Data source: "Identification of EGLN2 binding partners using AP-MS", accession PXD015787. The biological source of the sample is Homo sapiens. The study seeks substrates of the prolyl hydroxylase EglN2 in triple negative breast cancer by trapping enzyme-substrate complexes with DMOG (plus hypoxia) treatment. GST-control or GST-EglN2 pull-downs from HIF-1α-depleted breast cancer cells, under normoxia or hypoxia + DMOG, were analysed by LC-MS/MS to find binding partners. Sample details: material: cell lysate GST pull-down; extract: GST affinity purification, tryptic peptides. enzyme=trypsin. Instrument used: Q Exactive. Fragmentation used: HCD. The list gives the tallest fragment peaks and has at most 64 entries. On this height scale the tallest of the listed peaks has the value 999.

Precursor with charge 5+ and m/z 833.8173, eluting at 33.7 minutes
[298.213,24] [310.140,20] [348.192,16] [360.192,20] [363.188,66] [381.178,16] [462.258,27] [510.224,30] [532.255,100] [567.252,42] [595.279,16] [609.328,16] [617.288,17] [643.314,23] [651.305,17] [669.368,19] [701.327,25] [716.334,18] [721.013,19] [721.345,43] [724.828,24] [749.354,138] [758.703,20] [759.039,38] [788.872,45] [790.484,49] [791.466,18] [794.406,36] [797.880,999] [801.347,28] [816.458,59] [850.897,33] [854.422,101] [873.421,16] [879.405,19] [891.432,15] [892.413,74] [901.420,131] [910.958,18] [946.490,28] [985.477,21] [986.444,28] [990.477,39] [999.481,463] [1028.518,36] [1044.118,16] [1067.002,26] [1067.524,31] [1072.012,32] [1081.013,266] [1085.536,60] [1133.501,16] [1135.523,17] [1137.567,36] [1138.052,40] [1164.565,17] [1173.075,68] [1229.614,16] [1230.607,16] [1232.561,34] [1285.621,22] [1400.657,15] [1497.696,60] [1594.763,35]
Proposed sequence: TDMAGPKATKSPEEGAETPVYLALLPPDAEGPHGQFVSEK
ID confidence: near certain
Modified residues: none
Elemental formula: C184H286N46O62S
Calculated monoisotopic mass: 4164.0361 Da
Error: +3.4 ppm
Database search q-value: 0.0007
Protein match: Carbonyl reductase [NADPH] 1 (CBR1, P16152)
Protein positions: 233-272
Protein's organism: Homo sapiens
Measured neutral mass: 4164.050 Da
Marked peaks: y(3) +SEK (363.188), y(4) +V (462.258), y(5) +F (609.328), y(7) +GQ (794.406), y(9) +PH (1028.518), y(10) +G (1085.536), y(12) +AE (1285.621), y(12)(2+) (643.314), y(13) +D (1400.657), y(14) +P (1497.696), y(14)(2+) (749.354), y(15) +P (1594.763), y(15)(2+) (797.880), y(15)(3+) (532.255), y(16)(2+) +L (854.422), y(17)(2+) +L (910.958), y(18)(2+) +A (946.490), b(7) (701.327), b(9) +AT (873.421), b(17)(2+) (850.897), b(18)(2+) +T (901.420), b(20)(2+) +PV (999.481), b(21)(2+) +Y (1081.013), b(21)(3+) (721.013), b(22)(2+) +L (1137.567), b(22)(3+) (758.703), b(23)(2+) +A (1173.075), b(24)(2+) +L (1229.614), y(6)-H2O(2+) (360.192), y(10)-H2O (1067.524), y(15)-H2O(2+) (788.872), b(18)-H2O(2+) (892.413), b(20)-H2O(2+) (990.477), b(21)-H2O(2+) (1072.012), b(23)-NH3(2+) (1164.565), LAL internal (298.213), PPD internal (310.140), YLA internal (348.192), PPDA internal (381.178), PPDAE internal (510.224), b(21)(3+) isotope (721.345), b(22)(3+) isotope (759.039)